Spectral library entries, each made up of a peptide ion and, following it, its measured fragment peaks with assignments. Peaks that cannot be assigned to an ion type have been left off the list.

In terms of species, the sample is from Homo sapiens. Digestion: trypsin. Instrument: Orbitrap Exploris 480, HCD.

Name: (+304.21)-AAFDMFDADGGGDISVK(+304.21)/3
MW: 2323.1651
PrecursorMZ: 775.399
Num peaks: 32
120.081 40 Imm-F
172.072 3 GGG internal
187.071 4 DA internal
201.124 6 IS internal
230.078 7 DGG internal
263.102 10 FD internal
287.099 18 DGGG internal
302.098 3 DAD internal
305.217 3 tag ion
376.252 12 b(1)
394.144 7 FDM internal
447.290 14 b(2)
449.166 5 FDAD internal
451.320 85 y(1)
550.388 39 y(2)
594.354 16 b(3)
637.421 100 y(3)
709.384 67 b(4)
750.504 22 y(4)
812.431 3 a(5)
840.425 58 b(5)
865.532 8 y(5)
922.557 6 y(6)
959.502 4 a(6)
979.573 7 y(7)
987.491 18 b(6)
1036.598 7 y(8)
1102.524 28 b(7)
1151.621 4 y(9)
1173.562 13 b(8)
1288.591 19 b(9)
1574.674 6 b(13)
ID confidence: 99%